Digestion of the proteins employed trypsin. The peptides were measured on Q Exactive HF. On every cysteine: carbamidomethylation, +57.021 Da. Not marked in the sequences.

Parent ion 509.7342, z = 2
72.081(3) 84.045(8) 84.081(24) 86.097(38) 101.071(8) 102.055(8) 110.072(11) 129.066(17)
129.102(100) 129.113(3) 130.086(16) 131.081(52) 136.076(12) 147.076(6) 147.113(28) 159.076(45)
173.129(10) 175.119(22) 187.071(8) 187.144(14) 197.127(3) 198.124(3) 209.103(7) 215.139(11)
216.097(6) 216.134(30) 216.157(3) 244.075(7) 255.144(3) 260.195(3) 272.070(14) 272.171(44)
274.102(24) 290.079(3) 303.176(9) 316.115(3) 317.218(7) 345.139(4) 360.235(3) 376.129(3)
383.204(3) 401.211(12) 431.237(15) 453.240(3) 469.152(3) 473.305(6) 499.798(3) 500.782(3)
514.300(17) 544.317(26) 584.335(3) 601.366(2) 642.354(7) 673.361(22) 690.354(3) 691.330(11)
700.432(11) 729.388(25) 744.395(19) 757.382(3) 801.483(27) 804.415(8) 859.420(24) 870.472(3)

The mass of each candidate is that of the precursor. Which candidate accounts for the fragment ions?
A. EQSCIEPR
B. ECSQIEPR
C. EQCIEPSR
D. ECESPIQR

Candidate B, ECSQIEPR.

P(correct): 99%
Assignments:
ion	m/z
y1	175.119
y2	272.171
y3	401.211
y4	514.300
y5	642.354
y6	729.388
b2	290.079
y2-NH3	255.144
y3-H2O	383.204
b2-H2O	272.070
a1	102.055
int(CSQ)	376.129
imm. E-H2O	84.045
imm. L/I	86.097
imm. Q	101.071
imm. R	129.113
Likely also present: SADAELQQR [z=2] - b2 159.076, b3 274.102, y2 303.176, b4 345.139, y3 431.237, y4 544.317, y5 673.361, y6 744.395, y7 859.420